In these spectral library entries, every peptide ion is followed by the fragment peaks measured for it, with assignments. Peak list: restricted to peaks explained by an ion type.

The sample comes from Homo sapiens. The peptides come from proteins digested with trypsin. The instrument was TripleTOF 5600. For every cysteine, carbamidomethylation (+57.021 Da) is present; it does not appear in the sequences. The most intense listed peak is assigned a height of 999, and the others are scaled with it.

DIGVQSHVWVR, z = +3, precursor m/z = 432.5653
> ion at 86.097, 154 [immonium L/I]
> ion at 101.072, 58 [immonium Q]
> ion at 175.119, 95 [y1]
> ion at 201.123, 999 [a2]
> ion at 229.116, 162 [b2]
> ion at 285.158, 95 [int GVQ]
> ion at 348.701, 87 [y5++]
> ion at 392.222, 66 [y6++]
> ion at 447.741, 130 [y7-NH3++]
> ion at 456.242, 131 [y7++]
> ion at 460.269, 191 [y3]
> ion at 505.777, 94 [y8++]
> ion at 525.283, 94 [y9-H2O++]
> ion at 534.297, 713 [y9++]
> ion at 559.336, 178 [y4]
> ion at 696.381, 154 [y5]
> ion at 783.425, 118 [y6]
> ion at 894.457, 65 [y7-NH3]
> ion at 911.484, 109 [y7]
Reliability: firm, 99%

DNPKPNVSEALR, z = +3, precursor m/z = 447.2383
> ion at 86.097, 83 [immonium L/I]
> ion at 88.040, 52 [a1]
> ion at 175.116, 67 [y1]
> ion at 202.082, 62 [a2]
> ion at 212.070, 89 [b2-H2O]
> ion at 212.103, 90 [int NP]
> ion at 213.050, 113 [b2-NH3]
> ion at 230.078, 352 [b2]
> ion at 310.104, 59 [b3-NH3]
> ion at 359.236, 186 [y3]
> ion at 438.206, 74 [b4-NH3]
> ion at 443.247, 170 [y8++]
> ion at 488.279, 368 [y4]
> ion at 507.288, 129 [y9++]
> ion at 536.319, 147 [int PKPNV]
> ion at 552.274, 66 [b5]
> ion at 555.822, 519 [y10++]
> ion at 575.318, 999 [y5]
> ion at 649.305, 82 [b6-NH3]
> ion at 666.319, 190 [b6]
> ion at 674.384, 125 [y6]
> ion at 765.383, 74 [b7]
> ion at 788.419, 60 [y7]
> ion at 885.469, 286 [y8]
Reliability: firm, 99%